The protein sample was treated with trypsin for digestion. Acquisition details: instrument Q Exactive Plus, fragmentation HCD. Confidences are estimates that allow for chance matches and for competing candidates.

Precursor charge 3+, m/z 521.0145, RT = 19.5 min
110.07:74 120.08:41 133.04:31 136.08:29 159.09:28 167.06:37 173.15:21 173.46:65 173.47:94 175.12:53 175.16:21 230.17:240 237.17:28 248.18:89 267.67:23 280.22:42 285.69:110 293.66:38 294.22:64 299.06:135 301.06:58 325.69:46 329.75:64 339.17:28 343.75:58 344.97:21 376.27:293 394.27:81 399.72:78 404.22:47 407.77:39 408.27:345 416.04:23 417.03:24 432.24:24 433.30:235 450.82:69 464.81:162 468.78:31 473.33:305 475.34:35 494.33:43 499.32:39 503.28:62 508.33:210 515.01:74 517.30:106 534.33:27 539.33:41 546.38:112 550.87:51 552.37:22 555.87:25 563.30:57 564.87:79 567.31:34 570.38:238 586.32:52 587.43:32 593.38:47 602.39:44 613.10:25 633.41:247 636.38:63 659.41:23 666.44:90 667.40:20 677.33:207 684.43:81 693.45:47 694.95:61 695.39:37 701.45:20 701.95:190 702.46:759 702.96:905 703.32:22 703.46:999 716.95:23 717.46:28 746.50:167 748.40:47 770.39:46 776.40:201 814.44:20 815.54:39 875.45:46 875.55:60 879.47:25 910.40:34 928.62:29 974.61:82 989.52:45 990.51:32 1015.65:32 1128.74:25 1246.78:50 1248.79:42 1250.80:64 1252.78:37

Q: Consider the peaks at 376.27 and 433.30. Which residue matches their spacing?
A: The gap amounts to 57.03; the matching residue is glycine (G) at residue mass 57.02.

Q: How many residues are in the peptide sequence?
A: 8 residues.

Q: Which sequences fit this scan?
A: (+229.16)-K(+229.16)VELSLGK(+229.16)
ID confidence: 0.99

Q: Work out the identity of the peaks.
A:
230.17,intact tag
294.22,b1++
343.75,b2++
376.27,y1+
408.27,b3++
433.30,y2+
464.81,b4++
499.32,b5-H2O++
508.33,b5++
515.01,prec-H2O+++
546.38,y3+
555.87,b6-H2O++
564.87,b6++
587.43,b1+
593.38,b7++
633.41,y4+
746.50,y5+
815.54,b3+
875.55,y6+
928.62,b4+
974.61,y7+
1015.65,b5+
1128.74,b6+

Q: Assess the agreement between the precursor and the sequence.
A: Calculation gives m/z 521.0146, hence an error of -0.2 ppm.

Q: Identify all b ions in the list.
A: b1, b2, b3, b4, b5, b6 and b7.

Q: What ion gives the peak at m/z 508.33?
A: The ion b5++ gives the peak at m/z 508.33; it corresponds to the first 5 residues (KVELS), charge 2+.